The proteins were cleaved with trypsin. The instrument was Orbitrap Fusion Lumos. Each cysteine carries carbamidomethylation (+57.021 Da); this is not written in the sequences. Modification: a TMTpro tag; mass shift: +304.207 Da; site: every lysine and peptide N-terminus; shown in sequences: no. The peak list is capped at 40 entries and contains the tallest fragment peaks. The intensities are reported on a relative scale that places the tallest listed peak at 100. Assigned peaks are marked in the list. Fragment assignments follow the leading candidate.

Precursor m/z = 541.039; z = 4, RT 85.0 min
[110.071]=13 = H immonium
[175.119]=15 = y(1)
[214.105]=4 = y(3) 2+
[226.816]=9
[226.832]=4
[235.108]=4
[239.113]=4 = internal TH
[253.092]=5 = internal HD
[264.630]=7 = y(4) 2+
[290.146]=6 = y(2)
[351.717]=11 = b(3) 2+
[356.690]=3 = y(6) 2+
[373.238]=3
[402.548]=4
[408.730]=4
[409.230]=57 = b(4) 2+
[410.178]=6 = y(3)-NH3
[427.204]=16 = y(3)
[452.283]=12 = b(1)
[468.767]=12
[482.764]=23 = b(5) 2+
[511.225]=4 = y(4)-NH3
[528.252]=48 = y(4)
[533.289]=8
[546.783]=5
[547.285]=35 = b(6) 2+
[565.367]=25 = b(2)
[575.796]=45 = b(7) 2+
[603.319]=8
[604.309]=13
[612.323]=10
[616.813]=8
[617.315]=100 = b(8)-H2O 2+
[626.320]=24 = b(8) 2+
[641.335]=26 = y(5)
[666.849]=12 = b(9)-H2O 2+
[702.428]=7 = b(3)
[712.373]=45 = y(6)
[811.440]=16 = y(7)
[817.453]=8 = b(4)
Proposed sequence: FLHDFEGTVVAITHDR
Estimated probability: 99%
Competing matches: none found
Mods: only the fixed ones | Chemical formula: C92[13C]7H150N24[15N]2O28 | Bonds covered: 15 of 15 | Measured neutral mass: 2160.127 Da | Residues the ladder does not order: none